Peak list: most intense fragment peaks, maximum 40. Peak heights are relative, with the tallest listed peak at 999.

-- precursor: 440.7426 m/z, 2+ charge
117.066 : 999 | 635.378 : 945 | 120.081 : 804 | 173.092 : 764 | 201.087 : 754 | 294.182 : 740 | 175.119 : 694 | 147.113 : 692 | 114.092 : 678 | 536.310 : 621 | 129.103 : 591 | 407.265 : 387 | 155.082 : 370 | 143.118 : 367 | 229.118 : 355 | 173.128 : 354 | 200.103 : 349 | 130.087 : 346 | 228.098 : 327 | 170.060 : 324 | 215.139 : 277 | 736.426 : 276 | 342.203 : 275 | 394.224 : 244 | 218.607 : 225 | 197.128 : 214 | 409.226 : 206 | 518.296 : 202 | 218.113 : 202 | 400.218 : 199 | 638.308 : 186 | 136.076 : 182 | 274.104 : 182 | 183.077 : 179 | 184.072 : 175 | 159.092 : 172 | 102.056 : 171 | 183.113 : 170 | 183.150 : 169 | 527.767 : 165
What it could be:
1. (cam)-STVELFK (0.45)
2. (cam)-STVEIFK (0.45)
Leucine and isoleucine cannot be told apart here.
Precursor neutral mass: 879.471 Da
Assignments (top candidate): 147.113 y1; 294.182 y2; 407.265 y3; 536.310 y4; 635.378 y5; 736.426 y6; 129.103 y1-H2O; 130.087 y1-NH3; 518.296 y4-H2O; 228.098 b2-H2O; 117.066 a1; 218.113 a2; 229.118 VE internal; 342.203 VEL internal; 102.056 imm(E); 120.081 imm(F)

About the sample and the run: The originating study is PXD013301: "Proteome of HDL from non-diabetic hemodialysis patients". The material is from Homo sapiens. Conditions of this sample: material: HDL from plasma; clinical group: hemodialysis, non-diabetic. Cleaved with trypsin. Acquisition was done on Q Exactive.